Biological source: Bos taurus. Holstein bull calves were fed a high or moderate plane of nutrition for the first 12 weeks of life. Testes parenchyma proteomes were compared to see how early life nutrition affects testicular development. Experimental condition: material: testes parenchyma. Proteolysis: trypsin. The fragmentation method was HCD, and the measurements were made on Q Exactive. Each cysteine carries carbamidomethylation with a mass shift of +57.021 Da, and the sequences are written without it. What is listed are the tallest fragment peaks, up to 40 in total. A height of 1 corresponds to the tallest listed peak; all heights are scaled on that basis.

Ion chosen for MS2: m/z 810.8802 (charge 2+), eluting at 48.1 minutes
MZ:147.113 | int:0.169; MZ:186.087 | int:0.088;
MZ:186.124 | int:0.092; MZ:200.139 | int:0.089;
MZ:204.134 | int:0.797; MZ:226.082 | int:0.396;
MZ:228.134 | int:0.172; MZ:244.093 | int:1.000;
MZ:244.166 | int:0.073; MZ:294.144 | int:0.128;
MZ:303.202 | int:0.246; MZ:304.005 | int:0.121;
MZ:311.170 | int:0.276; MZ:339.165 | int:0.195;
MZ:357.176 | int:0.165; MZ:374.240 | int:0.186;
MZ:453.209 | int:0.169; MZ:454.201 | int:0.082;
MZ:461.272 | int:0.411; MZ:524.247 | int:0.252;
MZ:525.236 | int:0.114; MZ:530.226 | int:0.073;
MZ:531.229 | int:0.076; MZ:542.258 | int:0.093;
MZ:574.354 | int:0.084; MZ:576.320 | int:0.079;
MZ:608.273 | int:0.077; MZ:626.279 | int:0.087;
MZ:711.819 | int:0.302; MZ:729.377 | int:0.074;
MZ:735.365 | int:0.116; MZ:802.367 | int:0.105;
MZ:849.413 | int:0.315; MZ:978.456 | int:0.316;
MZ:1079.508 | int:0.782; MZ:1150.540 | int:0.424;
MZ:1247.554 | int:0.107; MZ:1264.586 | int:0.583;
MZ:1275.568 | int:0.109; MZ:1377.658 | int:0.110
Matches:
  ENINATEN(+0.98)CISAVGK, probability 0.98
PTMs: deamidation on N8; Molecular formula: C65H109N19O27S; Precursor mass error: -0.2 ppm; Matched intensity: 81%; Precursor neutral mass: 1619.746 Da; Stretches of unproven order: E1-N2, N8-C9
Fragment matches: b2 (244.093); y2 (204.134); y10 (1079.508); y12 (1264.586); y11 (1150.540); y5 (461.272); b2-18 (226.082); y9 (978.456); y8 (849.413); b5-18 (524.247); y3 (303.202); b3-18 (339.165); y4 (374.240); int NI (228.134); b4-18 (453.209); y1 (147.113); b3 (357.176); y13 (1377.658); y12-17 (1247.554); parent-17^2 (802.367); b5 (542.258); y2-18 (186.124); int NI-28 (200.139); int NA (186.087); b6-17 (626.279); y6 (574.354)